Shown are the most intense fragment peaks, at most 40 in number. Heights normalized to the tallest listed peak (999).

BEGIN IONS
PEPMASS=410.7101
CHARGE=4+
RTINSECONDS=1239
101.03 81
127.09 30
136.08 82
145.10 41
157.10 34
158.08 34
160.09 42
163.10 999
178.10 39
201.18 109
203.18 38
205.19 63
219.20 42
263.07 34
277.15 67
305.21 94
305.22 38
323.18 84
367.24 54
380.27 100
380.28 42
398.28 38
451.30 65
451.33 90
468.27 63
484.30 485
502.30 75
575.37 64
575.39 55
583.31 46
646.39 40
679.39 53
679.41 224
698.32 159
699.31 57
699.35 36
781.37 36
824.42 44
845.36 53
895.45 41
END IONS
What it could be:
1. (+304.21)-YDDM(+15.99)AAAMK(+304.21), 0.75
2. (+304.21)-YDDMAAAM(+15.99)K(+304.21), 0.15
Ion assignments for the leading candidate:
136.08: immonium Y
305.21: cleaved tag
451.33: y1
468.27: b1
583.31: b2
698.32: b3
845.36: b4

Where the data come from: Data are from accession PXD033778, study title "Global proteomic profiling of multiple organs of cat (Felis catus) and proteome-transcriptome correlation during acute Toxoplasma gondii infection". This one is from Felis catus. Recorded for this sample: time: 7 days post-infection. Digestion: trypsin. Spectra from TripleTOF 5600.